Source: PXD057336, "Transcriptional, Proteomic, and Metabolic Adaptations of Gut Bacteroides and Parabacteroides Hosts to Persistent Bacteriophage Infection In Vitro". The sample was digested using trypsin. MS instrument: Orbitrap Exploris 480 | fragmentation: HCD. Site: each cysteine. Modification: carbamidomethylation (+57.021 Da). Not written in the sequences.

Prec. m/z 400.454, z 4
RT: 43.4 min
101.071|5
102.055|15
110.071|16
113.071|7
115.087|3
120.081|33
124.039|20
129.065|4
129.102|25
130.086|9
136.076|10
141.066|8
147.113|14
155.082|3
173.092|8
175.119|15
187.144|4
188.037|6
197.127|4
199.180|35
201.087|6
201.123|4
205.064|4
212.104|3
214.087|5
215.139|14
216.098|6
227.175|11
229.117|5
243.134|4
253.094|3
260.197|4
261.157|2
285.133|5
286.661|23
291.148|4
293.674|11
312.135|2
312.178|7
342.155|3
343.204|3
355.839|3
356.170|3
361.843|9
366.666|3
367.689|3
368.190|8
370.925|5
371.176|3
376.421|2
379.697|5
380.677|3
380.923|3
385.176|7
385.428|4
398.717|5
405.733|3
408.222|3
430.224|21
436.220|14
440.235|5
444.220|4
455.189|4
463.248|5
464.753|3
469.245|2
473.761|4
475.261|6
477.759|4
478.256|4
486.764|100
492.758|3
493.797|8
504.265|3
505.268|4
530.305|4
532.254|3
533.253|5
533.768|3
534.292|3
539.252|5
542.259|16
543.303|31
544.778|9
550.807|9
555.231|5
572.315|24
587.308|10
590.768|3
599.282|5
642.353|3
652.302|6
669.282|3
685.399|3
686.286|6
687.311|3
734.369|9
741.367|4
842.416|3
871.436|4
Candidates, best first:
1. GFHSQEVELPGDRK [90%]
Share of listed intensity explained: 23%
Precursor neutral mass: 1597.787 Da
Order taken from the database: G1-H3, S4-E6, V7-E8, G11-R13
Fragment matches: 120.081 = F immonium, 129.102 = y(1)-H2O, 572.315 = y(5), 286.661 = y(5)++, 110.071 = H immonium, 102.055 = E immonium, 147.113 = y(1), 130.086 = y(1)-NH3, 686.286 = b(6), 475.261 = y(4), 101.071 = Q immonium, 398.717 = y(7)-H2O++, 343.204 = y(6)++, 685.399 = y(6), 342.155 = b(3)
Probably mixed in: GM(+15.99)AENPDHFFQHR, charge 4, m/z 401.18; its peaks: 175.119 = y(1), 205.064 = b(2), 312.178 = y(2), 440.235 = y(3), 587.308 = y(4), 734.369 = y(5), 871.436 = y(6)